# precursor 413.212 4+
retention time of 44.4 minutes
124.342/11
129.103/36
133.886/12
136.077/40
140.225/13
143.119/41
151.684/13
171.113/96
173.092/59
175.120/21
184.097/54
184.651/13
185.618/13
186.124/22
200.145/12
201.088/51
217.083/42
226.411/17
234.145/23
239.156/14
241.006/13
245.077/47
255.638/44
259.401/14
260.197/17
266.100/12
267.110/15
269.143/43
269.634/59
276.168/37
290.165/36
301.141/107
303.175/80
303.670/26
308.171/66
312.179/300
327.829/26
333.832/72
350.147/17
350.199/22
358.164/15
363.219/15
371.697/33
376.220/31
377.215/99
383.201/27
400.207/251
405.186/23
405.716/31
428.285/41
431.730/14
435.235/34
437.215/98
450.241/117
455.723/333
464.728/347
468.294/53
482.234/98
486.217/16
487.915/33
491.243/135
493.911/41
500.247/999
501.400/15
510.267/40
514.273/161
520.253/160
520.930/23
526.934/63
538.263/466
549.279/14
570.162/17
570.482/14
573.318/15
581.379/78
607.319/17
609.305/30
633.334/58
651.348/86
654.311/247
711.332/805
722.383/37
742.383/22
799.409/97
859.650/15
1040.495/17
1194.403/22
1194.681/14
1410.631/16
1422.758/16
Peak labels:
- 175.120: y1
- 276.168: y2
- 377.215: y3
- 514.273: y4
- 742.383: y5
- 371.697: y5++
- 799.409: y6
- 400.207: y6++
- 464.728: y7++
- 500.247: y8++
- 333.832: y8+++
- 607.319: y10++
- 493.911: y12+++
- 526.934: y13+++
- 171.113: b2
- 308.171: b3
- 437.215: b4
- 538.263: b5
- 269.634: b5++
- 651.348: b6
- 722.383: b7
- 455.723: y7-H2O++
- 491.243: y8-H2O++
- 290.165: b3-H2O
- 520.253: b5-H2O
- 633.334: b6-H2O
- 143.119: a2
- 510.267: a5
- 173.092: internal-AE-CO
- 201.088: internal-AE
- 267.110: internal-HE
- 486.217: internal-AEGK(succ)
Candidate peptides:
  AVHETIAEGK(succ)HTTR (0.99)
Mods: succinylation on K10 | Elemental formula: C69H112N22O25 | Share of listed intensity explained: 58% | Cleavages seen: 13 of 13 | Source protein: Isocitrate dehydrogenase [NAD] subunit 1, mitochondrial (IDH1, P28834) | Protein positions: 325-338 | Taxon: Saccharomyces cerevisiae | Order not shown by the fragments: none

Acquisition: The sample was obtained from Saccharomyces cerevisiae. Experimental condition: material: mitochondria (mitoplasts); genotype: wild type; extract: anti-succinyllysine enrichment. Peptides were produced with trypsin as the protease. Spectra were recorded on LTQ Orbitrap Elite using HCD fragmentation.